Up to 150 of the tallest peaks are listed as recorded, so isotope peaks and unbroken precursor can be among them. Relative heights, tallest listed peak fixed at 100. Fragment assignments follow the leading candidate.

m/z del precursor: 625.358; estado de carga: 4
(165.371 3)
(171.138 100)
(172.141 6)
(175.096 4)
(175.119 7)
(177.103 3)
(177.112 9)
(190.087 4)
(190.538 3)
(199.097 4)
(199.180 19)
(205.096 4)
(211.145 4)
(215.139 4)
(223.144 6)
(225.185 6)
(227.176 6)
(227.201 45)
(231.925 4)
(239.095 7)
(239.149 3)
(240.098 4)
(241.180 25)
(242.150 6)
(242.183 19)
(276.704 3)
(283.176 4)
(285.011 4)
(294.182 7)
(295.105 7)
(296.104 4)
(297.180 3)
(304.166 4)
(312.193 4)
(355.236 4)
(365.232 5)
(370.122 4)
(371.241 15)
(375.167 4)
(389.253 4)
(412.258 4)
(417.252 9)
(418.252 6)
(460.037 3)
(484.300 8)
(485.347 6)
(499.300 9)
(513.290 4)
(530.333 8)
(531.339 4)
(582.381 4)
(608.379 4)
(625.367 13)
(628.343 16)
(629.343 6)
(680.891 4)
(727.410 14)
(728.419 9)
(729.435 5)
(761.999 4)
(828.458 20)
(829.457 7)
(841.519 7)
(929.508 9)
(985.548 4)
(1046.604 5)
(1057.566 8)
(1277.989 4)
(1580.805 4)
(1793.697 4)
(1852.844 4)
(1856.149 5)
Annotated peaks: 175.119 y1, 199.180 a2, 227.176 b2, 294.182 int PTI-H2O, 304.166 int GFV, 312.193 int PTI, 355.236 int ILQ, 371.241 y3, 375.167 int VM[Oxidation]Q, 417.252 int IGFV, 499.300 y4, 530.333 b5, 531.339 b5+i, 628.343 y5, 629.343 y5+i, 727.410 y6, 728.419 y6+i, 828.458 y7, 829.457 y7+i, 841.519 b8, 929.508 y8, 1057.566 y9
Best candidate: IIGFVPTILQIVM[Oxidation]QTTVEQPVR, 99%
Molecular formula: C114H192N28O32S
Share of listed intensity explained: 32%
Cleavages seen: 11 of 21
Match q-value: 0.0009
Protein's organism: Drosophila melanogaster
Stretches of unproven order: G3-V5, P6-I8, L9-M13, P20-V21

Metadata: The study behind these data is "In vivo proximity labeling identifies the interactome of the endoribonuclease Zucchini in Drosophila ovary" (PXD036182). The sample was obtained from Drosophila melanogaster. The sample: material: ovary; genotype: transgenic Zucchini-TurboID; treatment: bait: Zucchini-TurboID; extract: streptavidin-enriched biotinylated peptides. The digest was prepared with trypsin. Measured on Orbitrap Eclipse (HCD).